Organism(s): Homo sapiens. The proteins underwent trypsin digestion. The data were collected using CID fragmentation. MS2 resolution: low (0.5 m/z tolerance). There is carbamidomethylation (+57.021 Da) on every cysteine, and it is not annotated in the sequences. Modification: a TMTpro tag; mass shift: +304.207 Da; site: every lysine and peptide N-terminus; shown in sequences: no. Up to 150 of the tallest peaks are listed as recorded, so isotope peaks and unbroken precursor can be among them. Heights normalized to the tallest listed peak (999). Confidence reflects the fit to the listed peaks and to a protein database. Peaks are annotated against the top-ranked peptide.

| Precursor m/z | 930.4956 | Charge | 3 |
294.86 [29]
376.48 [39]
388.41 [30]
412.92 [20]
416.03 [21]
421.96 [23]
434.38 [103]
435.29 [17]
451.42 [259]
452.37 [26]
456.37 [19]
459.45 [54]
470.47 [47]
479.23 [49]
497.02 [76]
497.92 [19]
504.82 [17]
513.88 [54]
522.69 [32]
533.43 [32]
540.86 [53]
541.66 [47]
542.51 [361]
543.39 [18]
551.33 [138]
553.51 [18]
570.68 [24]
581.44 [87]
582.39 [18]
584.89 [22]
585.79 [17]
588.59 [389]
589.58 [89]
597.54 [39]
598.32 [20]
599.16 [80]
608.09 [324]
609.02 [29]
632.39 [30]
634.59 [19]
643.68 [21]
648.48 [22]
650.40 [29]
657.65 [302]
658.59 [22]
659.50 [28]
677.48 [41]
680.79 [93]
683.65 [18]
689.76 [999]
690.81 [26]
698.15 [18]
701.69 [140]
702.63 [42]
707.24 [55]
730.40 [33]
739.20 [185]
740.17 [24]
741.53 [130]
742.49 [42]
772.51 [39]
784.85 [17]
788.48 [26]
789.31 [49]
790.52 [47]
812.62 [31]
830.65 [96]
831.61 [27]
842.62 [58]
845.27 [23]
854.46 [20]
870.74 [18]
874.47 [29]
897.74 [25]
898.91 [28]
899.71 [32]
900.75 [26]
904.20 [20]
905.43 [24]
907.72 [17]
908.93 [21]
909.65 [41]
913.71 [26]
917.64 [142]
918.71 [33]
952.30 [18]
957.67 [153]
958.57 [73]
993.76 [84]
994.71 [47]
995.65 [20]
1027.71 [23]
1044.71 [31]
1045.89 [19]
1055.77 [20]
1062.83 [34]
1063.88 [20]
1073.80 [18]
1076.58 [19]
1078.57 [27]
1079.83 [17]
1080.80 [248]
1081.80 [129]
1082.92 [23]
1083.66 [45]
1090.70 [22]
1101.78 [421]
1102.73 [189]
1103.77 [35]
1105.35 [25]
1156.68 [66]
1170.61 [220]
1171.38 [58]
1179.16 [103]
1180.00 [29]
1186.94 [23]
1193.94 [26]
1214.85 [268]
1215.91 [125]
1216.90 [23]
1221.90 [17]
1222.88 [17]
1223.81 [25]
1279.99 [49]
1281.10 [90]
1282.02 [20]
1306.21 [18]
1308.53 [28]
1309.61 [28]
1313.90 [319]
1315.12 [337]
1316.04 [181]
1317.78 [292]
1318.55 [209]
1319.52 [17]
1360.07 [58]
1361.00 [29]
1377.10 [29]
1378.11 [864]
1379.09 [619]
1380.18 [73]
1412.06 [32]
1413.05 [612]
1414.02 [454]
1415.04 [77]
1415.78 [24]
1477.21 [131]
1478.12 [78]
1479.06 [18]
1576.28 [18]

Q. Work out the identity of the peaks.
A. 451.42 y1 +K, 588.59 y2 +H, 701.69 y3 +L, 830.65 y4 +E, 993.76 y5 +Y, 1080.80 y6 +S, 1193.94 y7 +I, 1281.10 y8 +S, 1378.11 y9 +P, 689.76 y9++, 1477.21 y10 +V, 739.20 y10++, 845.27 y12++ +LV, 1105.35 y17++, 581.44 b2 +EF, 741.53 b3 +C, 842.62 b4 +T, 957.67 b5 +D, 1044.71 b6 +S, 1214.85 b8 +GL, 608.09 b8++, 1313.90 b9 +V, 657.65 b9++, 1413.05 b10 +V, 1062.83 y6-H2O, 680.79 y9-H2O++, 1083.66 b7-H2O, 1101.78 b17++ or b7, 452.37 y1 isotope, 582.39 b2 isotope, 589.58 y2 isotope, 702.63 y3 isotope, 742.49 b3 isotope, 831.61 y4 isotope, 958.57 b5 isotope, 994.71 y5 isotope, 1045.89 b6 isotope, 1081.80 y6 isotope, 1215.91 b8 isotope, 1282.02 y8 isotope, 1379.09 y9 isotope, 1414.02 b10 isotope, 1478.12 y10 isotope

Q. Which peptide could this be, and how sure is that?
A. EFCTDSGLVVPSISYELHK (prob. 99%)

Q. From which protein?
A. Enhancer of mRNA-decapping protein 3 (EDC3, Q96F86), residues 270 to 288.

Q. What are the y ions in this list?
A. y1, y2, y3, y4, y5, y6, y7, y8, y9, y10, y12 and y17.

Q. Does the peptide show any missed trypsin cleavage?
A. Missed cleavages: none.

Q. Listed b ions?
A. b2, b3, b4, b5, b6, b8, b9 and b10.